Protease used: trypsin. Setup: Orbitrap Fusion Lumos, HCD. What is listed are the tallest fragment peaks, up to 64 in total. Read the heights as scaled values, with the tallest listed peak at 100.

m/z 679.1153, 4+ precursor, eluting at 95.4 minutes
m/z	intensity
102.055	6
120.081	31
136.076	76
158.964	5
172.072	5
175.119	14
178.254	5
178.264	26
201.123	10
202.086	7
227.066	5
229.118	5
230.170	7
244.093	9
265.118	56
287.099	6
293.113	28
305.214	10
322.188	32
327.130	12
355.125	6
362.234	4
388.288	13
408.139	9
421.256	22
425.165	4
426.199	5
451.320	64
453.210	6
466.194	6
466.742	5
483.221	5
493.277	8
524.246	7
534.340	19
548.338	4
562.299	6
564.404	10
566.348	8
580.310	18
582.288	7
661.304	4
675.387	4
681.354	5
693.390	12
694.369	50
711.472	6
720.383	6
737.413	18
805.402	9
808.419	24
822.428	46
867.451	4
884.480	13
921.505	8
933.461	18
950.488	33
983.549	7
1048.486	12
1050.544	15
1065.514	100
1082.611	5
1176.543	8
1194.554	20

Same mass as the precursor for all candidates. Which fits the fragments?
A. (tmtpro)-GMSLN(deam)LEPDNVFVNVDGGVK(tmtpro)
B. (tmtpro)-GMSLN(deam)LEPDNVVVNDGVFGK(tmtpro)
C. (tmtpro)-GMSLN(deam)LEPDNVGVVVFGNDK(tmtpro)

Candidate C. b and y ions matched in the spectrum: 8 for A, 8 for B and 13 for C.

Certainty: high
Identified fragments: y1 +K(tmtpro) 451.32 | y2 +D 566.35 | y4 +GN 737.41 | y5 +F 884.48 | y6 +V 983.55 | y7 +V 1082.61 | b1 +(tmtpro)-G 362.23 | b2 +M 493.28 | b3 +S 580.31 | b4 +L 693.39 | b5 +N(deam) 808.42 | b6 +L 921.51 | b7 +E 1050.54 | y2-H2O 548.34 | y4-NH3 720.38 | y5-NH3 867.45 | b3-H2O 562.30 | b4-H2O 675.39 | internal GND 287.10 | internal PDN 327.13 | internal PDNV 426.20 | internal PDNVG 483.22 | internal PDNVGV 582.29 | immonium E 102.06 | immonium F 120.08 | whole tag 305.21